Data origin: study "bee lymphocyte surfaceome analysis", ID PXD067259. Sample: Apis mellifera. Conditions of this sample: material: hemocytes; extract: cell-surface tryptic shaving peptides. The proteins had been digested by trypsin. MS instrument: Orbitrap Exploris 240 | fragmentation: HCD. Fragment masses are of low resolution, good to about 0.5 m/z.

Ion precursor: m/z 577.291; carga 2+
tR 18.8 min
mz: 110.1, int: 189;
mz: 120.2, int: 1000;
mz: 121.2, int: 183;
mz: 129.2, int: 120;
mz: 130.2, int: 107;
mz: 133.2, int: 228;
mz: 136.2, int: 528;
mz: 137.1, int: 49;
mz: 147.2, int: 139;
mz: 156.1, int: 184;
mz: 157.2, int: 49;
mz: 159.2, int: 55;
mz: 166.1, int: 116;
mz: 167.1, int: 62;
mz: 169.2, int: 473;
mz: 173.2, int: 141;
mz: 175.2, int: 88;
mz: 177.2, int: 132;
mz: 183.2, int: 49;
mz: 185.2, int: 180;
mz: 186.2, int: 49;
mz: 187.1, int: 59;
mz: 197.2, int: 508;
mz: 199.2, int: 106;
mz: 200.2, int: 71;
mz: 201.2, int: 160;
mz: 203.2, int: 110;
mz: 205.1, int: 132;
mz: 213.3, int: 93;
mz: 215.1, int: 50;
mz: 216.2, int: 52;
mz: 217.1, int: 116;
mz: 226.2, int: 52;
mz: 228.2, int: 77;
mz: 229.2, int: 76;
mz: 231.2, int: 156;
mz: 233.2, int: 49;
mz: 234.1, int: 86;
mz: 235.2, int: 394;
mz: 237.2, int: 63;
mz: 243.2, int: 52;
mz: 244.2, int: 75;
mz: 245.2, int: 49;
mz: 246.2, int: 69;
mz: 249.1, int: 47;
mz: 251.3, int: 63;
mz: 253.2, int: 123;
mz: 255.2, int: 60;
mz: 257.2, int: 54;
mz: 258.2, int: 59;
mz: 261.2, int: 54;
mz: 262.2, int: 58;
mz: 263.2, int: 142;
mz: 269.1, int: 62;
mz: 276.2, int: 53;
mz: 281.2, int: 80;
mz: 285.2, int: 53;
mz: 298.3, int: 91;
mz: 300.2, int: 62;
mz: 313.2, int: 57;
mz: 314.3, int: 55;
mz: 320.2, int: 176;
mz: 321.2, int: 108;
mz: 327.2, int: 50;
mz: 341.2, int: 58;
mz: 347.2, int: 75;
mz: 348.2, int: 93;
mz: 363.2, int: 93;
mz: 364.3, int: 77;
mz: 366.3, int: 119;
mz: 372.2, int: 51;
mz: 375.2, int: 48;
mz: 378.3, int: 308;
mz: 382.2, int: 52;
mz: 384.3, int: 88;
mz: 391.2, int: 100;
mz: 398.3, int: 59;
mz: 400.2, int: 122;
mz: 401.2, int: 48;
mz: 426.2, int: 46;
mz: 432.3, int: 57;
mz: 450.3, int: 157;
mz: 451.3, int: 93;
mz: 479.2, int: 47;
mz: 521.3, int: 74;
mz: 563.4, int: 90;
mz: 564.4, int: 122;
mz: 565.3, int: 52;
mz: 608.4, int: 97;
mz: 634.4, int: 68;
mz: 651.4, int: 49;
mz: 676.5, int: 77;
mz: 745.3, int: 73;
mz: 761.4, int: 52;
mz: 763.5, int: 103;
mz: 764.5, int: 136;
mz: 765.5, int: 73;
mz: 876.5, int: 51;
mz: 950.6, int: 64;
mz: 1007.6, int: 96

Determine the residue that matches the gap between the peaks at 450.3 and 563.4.
The observed gap, 113.1, agrees with the residue mass of leucine or isoleucine (L/I), 113.1.

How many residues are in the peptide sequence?
11 residues in total.

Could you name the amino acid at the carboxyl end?
Lysine, written K.

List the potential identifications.
FGDASIISSEK - very strong, 99%

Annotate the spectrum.
129.2 = y1-18; 147.2 = y1; 177.2 = a2; 187.1 = b2-18; 205.1 = b2; 258.2 = y2-18; 276.2 = y2; 320.2 = b3; 363.2 = y3; 391.2 = b4; 432.3 = y4-18; 450.3 = y4; 563.4 = y5; 763.5 = y7; 1007.6 = b10